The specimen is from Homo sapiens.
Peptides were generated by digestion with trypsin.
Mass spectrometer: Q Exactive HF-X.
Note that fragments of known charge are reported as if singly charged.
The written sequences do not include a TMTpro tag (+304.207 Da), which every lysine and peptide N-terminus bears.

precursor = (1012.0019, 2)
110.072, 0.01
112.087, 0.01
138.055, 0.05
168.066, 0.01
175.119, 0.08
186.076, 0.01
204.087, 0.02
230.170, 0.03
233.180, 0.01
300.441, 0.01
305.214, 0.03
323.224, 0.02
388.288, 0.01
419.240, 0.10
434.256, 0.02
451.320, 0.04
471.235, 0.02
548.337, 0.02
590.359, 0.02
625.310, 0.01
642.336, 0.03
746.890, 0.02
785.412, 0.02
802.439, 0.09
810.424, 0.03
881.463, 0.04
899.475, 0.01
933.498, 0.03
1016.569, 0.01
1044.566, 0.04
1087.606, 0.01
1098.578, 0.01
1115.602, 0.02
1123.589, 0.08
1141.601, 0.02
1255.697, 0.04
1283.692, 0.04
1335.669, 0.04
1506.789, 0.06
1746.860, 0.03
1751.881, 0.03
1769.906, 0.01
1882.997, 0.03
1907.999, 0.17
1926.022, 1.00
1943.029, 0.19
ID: ERPDLEAPAPGS(ph)PFR
Assignment confidence: 0.99
PTMs: phosphorylation on S12
Elemental formula: C80[13C]7H137N22[15N]2O29P
Intensity explained: 31%
Cleavages seen: 8 of 14
Taxon: Homo sapiens
Precursor neutral mass: 2021.989 Da
Interpreted peaks:
110.072, 0.01 = ?
112.087, 0.01 = imm(R-NH3)
138.055, 0.05 = ?
168.066, 0.01 = ?
175.119, 0.08 = y1
186.076, 0.01 = ?
204.087, 0.02 = ?
230.170, 0.03 = ?
233.180, 0.01 = ?
300.441, 0.01 = ?
305.214, 0.03 = whole tag
323.224, 0.02 = ?
388.288, 0.01 = ?
419.240, 0.10 = y3
434.256, 0.02 = b1
451.320, 0.04 = ?
471.235, 0.02 = ?
548.337, 0.02 = ?
590.359, 0.02 = b2
625.310, 0.01 = ?
642.336, 0.03 = y6-H3PO4
746.890, 0.02 = ?
785.412, 0.02 = b4-NH3
802.439, 0.09 = b4
810.424, 0.03 = y8-H3PO4
881.463, 0.04 = y9-H3PO4
899.475, 0.01 = ?
933.498, 0.03 = ?
1016.569, 0.01 = a6
1044.566, 0.04 = b6
1087.606, 0.01 = a7
1098.578, 0.01 = b7-NH3
1115.602, 0.02 = b7
1123.589, 0.08 = y11-H3PO4
1141.601, 0.02 = ?
1255.697, 0.04 = a9
1283.692, 0.04 = b9
1335.669, 0.04 = y13-H3PO4
1506.789, 0.06 = b12-H3PO4
1746.860, 0.03 = ?
1751.881, 0.03 = ?
1769.906, 0.01 = ?
1882.997, 0.03 = ?
1907.999, 0.17 = ?
1926.022, 1.00 = ?
1943.029, 0.19 = ?